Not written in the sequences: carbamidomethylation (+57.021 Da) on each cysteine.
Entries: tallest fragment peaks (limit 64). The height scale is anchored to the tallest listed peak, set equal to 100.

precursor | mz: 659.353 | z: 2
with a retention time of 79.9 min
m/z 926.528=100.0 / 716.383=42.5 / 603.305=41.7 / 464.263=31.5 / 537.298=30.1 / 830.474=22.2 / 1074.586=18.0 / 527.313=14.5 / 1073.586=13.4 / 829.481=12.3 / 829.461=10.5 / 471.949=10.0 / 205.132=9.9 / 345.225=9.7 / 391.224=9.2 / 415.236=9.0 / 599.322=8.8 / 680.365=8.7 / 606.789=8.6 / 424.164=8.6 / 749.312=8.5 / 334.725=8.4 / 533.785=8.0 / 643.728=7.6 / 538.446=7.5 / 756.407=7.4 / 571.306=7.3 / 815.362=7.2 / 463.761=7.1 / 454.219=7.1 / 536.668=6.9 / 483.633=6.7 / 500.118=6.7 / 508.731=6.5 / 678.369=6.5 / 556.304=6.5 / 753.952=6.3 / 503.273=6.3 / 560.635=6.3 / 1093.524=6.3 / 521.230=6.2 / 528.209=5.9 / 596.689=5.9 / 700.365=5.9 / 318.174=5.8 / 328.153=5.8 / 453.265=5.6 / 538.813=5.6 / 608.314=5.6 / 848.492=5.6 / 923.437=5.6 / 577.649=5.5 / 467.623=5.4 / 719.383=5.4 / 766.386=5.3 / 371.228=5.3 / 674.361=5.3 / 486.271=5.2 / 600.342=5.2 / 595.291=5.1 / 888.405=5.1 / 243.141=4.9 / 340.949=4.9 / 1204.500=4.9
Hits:
  MLFPLLEELGR (prob. 0.90)
PTMs: none | Elemental formula: C61H100N14O16S | Monoisotopic mass: 1316.7162 Da | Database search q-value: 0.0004
Fragment matches: y3 at 345.225; y7^2 at 415.236; internal PLLE at 453.265; y8^2 at 463.761; y9^2 at 537.298; y5 at 603.305; y6 at 716.383; y7 at 829.481; y8 at 926.528; y9 at 1073.586

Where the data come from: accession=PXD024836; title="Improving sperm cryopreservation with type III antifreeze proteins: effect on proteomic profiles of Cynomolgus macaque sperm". Experimental condition: organism: Macaca fascicularis; material: sperm. Protease used: trypsin. Instrument used: timsTOF Pro.